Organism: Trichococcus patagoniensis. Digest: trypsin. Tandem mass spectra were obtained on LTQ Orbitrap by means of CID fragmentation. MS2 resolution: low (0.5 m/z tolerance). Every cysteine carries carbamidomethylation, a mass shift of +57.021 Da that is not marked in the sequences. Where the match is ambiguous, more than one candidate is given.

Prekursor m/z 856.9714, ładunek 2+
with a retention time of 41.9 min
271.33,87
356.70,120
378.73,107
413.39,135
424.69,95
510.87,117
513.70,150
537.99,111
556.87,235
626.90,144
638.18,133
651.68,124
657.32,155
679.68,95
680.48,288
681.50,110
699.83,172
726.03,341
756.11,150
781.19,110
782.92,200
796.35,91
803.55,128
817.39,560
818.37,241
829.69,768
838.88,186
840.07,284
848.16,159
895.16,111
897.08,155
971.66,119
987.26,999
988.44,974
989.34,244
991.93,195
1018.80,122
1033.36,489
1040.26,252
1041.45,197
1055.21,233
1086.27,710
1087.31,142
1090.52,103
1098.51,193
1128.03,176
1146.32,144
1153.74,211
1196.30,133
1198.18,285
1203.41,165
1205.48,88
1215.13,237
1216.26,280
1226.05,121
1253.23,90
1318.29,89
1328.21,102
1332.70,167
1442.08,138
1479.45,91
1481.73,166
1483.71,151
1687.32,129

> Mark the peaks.
987.26,y_9
1086.27,y_10
817.39,y_7
1033.36,b_10
726.03,b_7
818.37,y_7 13C
1332.70,b_13
1203.41,b_12
626.90,b_6
1087.31,y_10 13C
1090.52,b_11
1479.45,b_14

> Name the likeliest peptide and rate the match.
AAEIIEVGIHGLEFSK
Estimated probability: 99%
Alternatives: n/a